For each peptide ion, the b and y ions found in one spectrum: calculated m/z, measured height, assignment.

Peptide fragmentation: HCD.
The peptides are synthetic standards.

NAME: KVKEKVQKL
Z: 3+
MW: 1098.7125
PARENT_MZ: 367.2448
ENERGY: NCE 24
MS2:
  486.32=100 (y8++)
  485.31=76 (b4)
  436.78=58 (y7++)
  132.10=21 (y1)
  484.82=20 (b8++)
  487.32=20 (y4)
  420.77=15 (b7++)
  388.26=11 (y3)
  260.20=10 (y2)
  744.46=10 (y6)
  228.17=6 (b2)
  244.17=6 (y4++)
  308.21=6 (y5++)
  615.42=6 (y5)
  840.53=6 (b7)
  307.21=5 (b5++)

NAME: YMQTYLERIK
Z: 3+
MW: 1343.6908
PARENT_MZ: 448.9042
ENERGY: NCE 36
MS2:
  658.42=100 (y5)
  545.34=78 (y4)
  821.49=77 (y6)
  922.54=73 (y7)
  416.30=35 (y3)
  147.11=17 (y1)
  329.72=9 (y5++)
  411.25=8 (y6++)
  295.11=6 (b2)
  461.77=6 (y7++)
  1050.59=6 (y8)
  260.20=5 (y2)
  423.17=2 (b3)
  524.22=2 (b4)
  525.80=2 (y8++)
  591.32=1 (y9++)

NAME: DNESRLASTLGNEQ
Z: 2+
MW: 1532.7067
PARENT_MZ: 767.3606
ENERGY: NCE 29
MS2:
  1087.54=100 (b10)
  147.08=94 (y1)
  786.37=92 (b7)
  974.45=65 (b9)
  1144.56=46 (b11)
  1258.60=43 (b12)
  694.33=41 (b13++)
  276.12=38 (y2)
  873.41=38 (b8)
  602.25=33 (b5)
  1387.64=32 (b13)
  447.18=30 (y4)
  560.27=23 (y5)
  715.34=22 (b6)
  230.08=17 (b2)
  390.16=17 (y3)
  661.32=12 (y6)
  748.35=12 (y7)
  1175.60=12 (y11)
  359.12=7 (b3)
  572.78=4 (b11++)
  629.80=3 (b12++)
  819.38=3 (y8)
  932.47=3 (y9)
  487.73=2 (b9++)

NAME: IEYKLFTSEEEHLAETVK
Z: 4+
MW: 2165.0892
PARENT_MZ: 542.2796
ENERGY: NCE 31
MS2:
  760.37=100 (y13++)
  816.91=85 (y14++)
  686.83=82 (y12++)
  147.11=80 (y1)
  636.31=78 (y11++)
  243.13=68 (b2)
  547.31=54 (y5)
  641.99=47 (y16+++)
  660.39=46 (y6)
  587.64=37 (y15+++)
  797.45=34 (y7)
  685.01=33 (y17+++)
  534.29=32 (b4)
  399.23=29 (y7++)
  347.23=26 (y3)
  476.27=19 (y4)
  592.79=19 (y10++)
  246.18=16 (y2)
  880.96=16 (y15++)
  528.27=15 (y9++)
  926.49=14 (y8)
  1055.54=14 (y9)
  463.75=12 (y8++)
  647.38=10 (b5)
  1271.61=9 (y11)
  1372.66=5 (y12)
  1184.58=3 (y10)

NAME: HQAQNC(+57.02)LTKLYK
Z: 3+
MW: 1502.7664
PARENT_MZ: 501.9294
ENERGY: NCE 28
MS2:
  652.40=100 (y5)
  619.83=78 (y10++)
  765.49=64 (y6)
  147.11=61 (y1)
  597.81=59 (b10++)
  465.22=51 (b4)
  683.86=49 (y11++)
  370.15=45 (b6++)
  579.26=44 (b5)
  290.14=42 (b5++)
  266.12=41 (b2)
  423.26=39 (y3)
  310.18=37 (y2)
  739.29=35 (b6)
  679.34=29 (b11++)
  953.43=25 (b8)
  551.36=23 (y4)
  925.52=19 (y7)
  326.71=18 (y5++)
  337.16=17 (b3)
  852.38=16 (b7)
  463.26=9 (y7++)
  1039.56=8 (y8)
  233.11=6 (b4++)
  477.22=6 (b8++)

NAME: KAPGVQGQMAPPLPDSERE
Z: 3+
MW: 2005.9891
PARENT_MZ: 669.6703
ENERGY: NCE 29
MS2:
  520.26=100 (y9++)
  732.32=29 (y6)
  1039.51=29 (y9)
  968.50=23 (b10)
  942.45=21 (y8)
  366.66=9 (y6++)
  766.42=9 (b8)
  897.46=7 (b9)
  449.23=4 (b9++)
  484.75=4 (b10++)
  845.40=4 (y7)
  383.71=3 (b8++)
  471.73=3 (y8++)
  533.28=3 (b11++)
  148.06=2 (y1)
  200.14=2 (b2)
  453.28=2 (b5)
  581.34=2 (b6)
  635.26=2 (y5)
  638.35=2 (b13++)
  581.81=1 (b12++)
  1110.54=1 (y10)

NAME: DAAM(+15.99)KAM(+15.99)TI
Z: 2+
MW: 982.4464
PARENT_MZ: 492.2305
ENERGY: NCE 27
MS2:
  187.07=100 (b2)
  797.39=64 (y7)
  233.15=58 (y2)
  726.35=45 (y6)
  399.20=44 (y7++)
  751.31=39 (b7)
  258.11=37 (b3)
  579.32=34 (y5)
  451.22=23 (y4)
  132.10=21 (y1)
  852.36=20 (b8)
  604.28=17 (b6)
  405.14=15 (b4)
  376.16=13 (b7++)
  426.68=12 (b8++)
  434.72=6 (y8++)
  380.18=5 (y3)
  533.24=4 (b5)

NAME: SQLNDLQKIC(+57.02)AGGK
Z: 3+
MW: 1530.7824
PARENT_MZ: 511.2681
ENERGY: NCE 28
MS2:
  658.85=100 (y12++)
  602.31=30 (y11++)
  216.10=28 (b2)
  545.29=10 (y10++)
  487.78=7 (y9++)
  605.31=7 (y6)
  733.40=6 (y7)
  492.22=5 (y5)
  861.46=4 (y8)
  147.11=3 (y1)
  261.16=3 (y3)
  332.19=3 (y4)
  329.18=2 (b3)
  974.55=2 (y9)
  1089.57=2 (y10)
  204.13=1 (y2)
  367.20=1 (y7++)
  722.88=1 (y13++)

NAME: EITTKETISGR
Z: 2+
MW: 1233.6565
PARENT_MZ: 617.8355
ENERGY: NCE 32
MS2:
  662.35=100 (y6)
  496.77=63 (y9++)
  992.54=63 (y9)
  790.44=51 (y7)
  891.49=49 (y8)
  533.30=48 (y5)
  395.72=24 (y7++)
  243.13=23 (b2)
  446.25=19 (y8++)
  319.17=16 (y3)
  553.31=14 (y10++)
  432.26=12 (y4)
  175.12=6 (y1)
  344.18=6 (b3)
  702.37=6 (b6)
  232.14=5 (y2)
  573.32=4 (b5)

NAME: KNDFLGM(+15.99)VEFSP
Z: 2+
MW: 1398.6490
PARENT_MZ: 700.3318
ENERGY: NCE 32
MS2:
  116.07=100 (y1)
  203.10=58 (y2)
  1050.49=19 (b9)
  822.38=16 (b7)
  618.32=14 (b5)
  921.45=13 (b8)
  411.69=11 (b7++)
  675.35=7 (b6)
  1197.56=7 (b10)
  358.17=5 (b3)
  505.24=5 (b4)
  525.75=5 (b9++)
  1284.59=5 (b11)
  461.23=3 (b8++)
  243.15=2 (b2)
  350.17=2 (y3)
  599.28=2 (b10++)
  642.80=2 (b11++)

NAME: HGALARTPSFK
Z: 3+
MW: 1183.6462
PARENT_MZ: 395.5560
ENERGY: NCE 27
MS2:
  446.24=100 (b9++)
  524.30=80 (y10++)
  147.11=43 (y1)
  519.78=42 (b10++)
  195.09=25 (b2)
  354.20=13 (b7++)
  495.79=13 (y9++)
  294.18=12 (y2)
  891.48=12 (b9)
  381.21=11 (y3)
  266.12=9 (b3)
  379.21=9 (b4)
  478.27=9 (y4)
  303.68=8 (b6++)
  460.27=8 (y8++)
  806.45=6 (y7)
  450.25=5 (b5)
  579.31=5 (y5)
  403.73=4 (y7++)
  239.64=2 (y4++)
  402.73=2 (b8++)
  735.41=2 (y6)

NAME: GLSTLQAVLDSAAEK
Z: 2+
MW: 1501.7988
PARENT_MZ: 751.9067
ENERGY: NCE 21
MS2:
  1031.54=100 (y10)
  903.48=92 (y9)
  733.37=86 (y7)
  832.44=69 (y8)
  620.29=57 (y6)
  472.28=45 (b5)
  770.44=35 (b8)
  666.85=31 (y13++)
  671.37=31 (b7)
  600.34=29 (b6)
  505.26=22 (y5)
  1144.62=20 (y11)
  883.52=17 (b9)
  347.19=15 (y3)
  359.19=13 (b4)
  418.23=12 (y4)
  171.11=11 (b2)
  258.14=11 (b3)
  276.16=11 (y2)
  623.34=11 (y12++)
  147.11=10 (y1)
  572.81=8 (y11++)
  1245.67=8 (y12)
  1332.70=8 (y13)
  998.55=7 (b10)
  516.27=6 (y10++)
  1356.70=5 (b14)
  1227.66=4 (b13)
  1085.58=3 (b11)
  1156.62=3 (b12)
  723.40=2 (y14++)